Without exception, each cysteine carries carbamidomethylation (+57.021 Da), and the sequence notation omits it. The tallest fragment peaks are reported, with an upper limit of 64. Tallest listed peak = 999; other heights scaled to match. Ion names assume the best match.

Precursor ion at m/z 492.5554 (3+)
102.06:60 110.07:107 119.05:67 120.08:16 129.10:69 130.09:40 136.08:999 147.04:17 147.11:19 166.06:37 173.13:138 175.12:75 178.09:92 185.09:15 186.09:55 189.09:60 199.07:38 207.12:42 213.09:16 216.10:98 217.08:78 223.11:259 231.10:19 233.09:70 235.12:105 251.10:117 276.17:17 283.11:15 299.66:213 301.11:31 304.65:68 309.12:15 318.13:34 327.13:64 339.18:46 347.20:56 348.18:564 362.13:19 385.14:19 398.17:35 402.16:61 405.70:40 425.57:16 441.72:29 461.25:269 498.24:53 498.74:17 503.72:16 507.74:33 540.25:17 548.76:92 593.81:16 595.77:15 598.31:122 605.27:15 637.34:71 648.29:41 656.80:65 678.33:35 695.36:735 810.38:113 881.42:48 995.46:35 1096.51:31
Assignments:
  175.12 y1
  276.17 y2
  347.20 y3
  461.25 y4
  598.31 y5
  299.66 y5²⁺
  695.36 y6
  348.18 y6²⁺
  810.38 y7
  405.70 y7²⁺
  881.42 y8
  995.46 y9
  498.24 y9²⁺
  1096.51 y10
  548.76 y10²⁺
  656.80 y12²⁺
  251.10 b2
  678.33 y6-NH3
  339.18 y6-H2O²⁺
  540.25 y10-NH3²⁺
  648.29 y12-NH3²⁺
  233.09 b2-H2O
  362.13 b3-H2O
  223.11 a2
  185.09 internal DP-CO
  186.09 internal NA
  189.09 internal SE-CO
  199.07 internal SE-H2O
  207.12 internal PH-CO
  213.09 internal DP
  216.10 internal TN
  217.08 internal SE
  231.10 internal ET
  235.12 internal PH
  301.11 internal NAD
  318.13 internal SET
  398.17 internal NADP
  402.16 internal TNAD
  102.06 imm. E
  110.07 imm. H
  136.08 imm. Y
ID: YSETNADPHNATR, near certain, 99%
Mods: none
Calculated mass: 1474.6437 Da
Precursor error: +0.5 ppm
Cleavages seen: 12 of 12
Protein: Fatty acid desaturase domain-containing protein (NEZAVI_LOCUS8518, A0A9P0HB06)
Residues: 148-160
Taxon: Nezara viridula
Order not shown by the fragments: none

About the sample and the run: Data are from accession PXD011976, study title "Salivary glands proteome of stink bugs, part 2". Sampled organism(s): Nezara viridula. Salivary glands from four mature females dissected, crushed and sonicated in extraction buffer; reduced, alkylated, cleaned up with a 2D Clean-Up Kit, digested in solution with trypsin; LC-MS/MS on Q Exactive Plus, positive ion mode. Sample conditions: material: salivary glands; sex and stage: mature female; extract: soluble protein extract, trypsin digest. Peptides were generated by digestion with trypsin. Instrument of acquisition: Q Exactive Plus.